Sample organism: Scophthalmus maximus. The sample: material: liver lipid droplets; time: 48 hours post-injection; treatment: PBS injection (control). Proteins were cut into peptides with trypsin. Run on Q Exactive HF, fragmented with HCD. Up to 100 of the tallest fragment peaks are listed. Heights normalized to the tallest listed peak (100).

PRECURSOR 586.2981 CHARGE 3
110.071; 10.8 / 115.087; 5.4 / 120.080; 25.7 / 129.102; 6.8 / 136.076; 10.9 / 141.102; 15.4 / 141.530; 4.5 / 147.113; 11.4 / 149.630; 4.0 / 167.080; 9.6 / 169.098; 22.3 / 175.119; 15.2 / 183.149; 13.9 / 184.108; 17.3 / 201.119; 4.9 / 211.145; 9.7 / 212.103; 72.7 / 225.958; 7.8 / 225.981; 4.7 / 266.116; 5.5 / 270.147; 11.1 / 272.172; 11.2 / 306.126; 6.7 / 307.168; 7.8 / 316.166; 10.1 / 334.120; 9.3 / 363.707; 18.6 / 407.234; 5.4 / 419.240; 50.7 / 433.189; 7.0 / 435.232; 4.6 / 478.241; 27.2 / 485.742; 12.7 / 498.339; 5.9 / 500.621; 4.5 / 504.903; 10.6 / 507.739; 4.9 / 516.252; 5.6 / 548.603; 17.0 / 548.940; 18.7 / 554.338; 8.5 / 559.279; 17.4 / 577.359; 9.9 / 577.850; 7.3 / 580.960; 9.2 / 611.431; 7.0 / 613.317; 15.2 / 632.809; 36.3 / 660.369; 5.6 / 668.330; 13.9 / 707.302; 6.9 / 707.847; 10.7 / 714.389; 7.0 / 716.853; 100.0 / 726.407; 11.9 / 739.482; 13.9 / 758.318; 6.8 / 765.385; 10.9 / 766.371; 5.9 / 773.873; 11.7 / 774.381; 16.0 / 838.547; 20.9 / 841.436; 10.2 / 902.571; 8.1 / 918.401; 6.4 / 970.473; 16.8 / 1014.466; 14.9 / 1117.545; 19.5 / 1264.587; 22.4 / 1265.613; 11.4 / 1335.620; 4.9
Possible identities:
- IPNPAFFEDLH[Carbamidomethyl]PFR	fairly high
PTMs: carbamidomethylation on H11
Molecular formula: C84H117N21O21
Monoisotopic mass: 1755.8733 Da
Precursor error: -0.5 ppm
Bonds covered: 12 of 13
Stretches of unproven order: P12-F13
Fragment ions:
mz,ion
175.12,y1 +R
419.24,y3 +PF
613.32,y4 +H[Carbamidomethyl]
307.17,y4²⁺
726.41,y5 +L
363.71,y5²⁺
841.44,y6 +D
970.47,y7 +E
485.74,y7²⁺
1117.55,y8 +F
559.28,y8²⁺
632.81,y9²⁺ +F
668.33,y10²⁺ +A
716.85,y11²⁺ +P
478.24,y11³⁺
773.87,y12²⁺ +N
516.25,y12³⁺
548.60,y13³⁺ +P
211.15,b2 +IP
707.85,y11-H2O²⁺
1014.47,b9-NH3
183.15,a2
141.10,internal PA-CO
169.10,internal PA
184.11,internal PN-CO
212.10,internal PN
316.17,internal PAF
707.30,internal PAFFED
110.07,imm H
120.08,imm F
548.94,y13³⁺ isotope
774.38,y12²⁺ isotope